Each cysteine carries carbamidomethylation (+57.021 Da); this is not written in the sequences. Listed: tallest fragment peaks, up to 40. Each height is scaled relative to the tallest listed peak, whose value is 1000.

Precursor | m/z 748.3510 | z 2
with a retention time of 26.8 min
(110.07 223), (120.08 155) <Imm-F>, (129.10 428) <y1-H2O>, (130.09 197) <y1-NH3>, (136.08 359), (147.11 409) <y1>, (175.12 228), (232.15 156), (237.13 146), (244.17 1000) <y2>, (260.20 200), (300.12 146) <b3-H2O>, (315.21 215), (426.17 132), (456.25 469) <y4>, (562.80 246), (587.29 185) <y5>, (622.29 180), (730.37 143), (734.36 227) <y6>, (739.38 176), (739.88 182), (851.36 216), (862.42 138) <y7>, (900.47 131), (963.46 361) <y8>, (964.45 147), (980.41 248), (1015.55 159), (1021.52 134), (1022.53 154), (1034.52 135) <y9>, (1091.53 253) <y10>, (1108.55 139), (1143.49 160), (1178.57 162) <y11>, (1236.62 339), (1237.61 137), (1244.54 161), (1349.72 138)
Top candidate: ESTSGATQFMPDPK
Confidence in the match: 99%
Also possible: none
PTMs: none | Formula: C63H98N16O24S | Calculated mass: 1494.6661 Da | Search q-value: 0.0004 | Organism: Homo sapiens | Termini: one end was not made by the enzyme

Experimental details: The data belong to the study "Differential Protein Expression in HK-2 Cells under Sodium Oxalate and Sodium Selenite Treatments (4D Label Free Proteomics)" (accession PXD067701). The sample was sourced from Homo sapiens. Sample details: strain: HK-2; material: cells. Enzyme: trypsin. Spectra were recorded on Q Exactive using HCD fragmentation.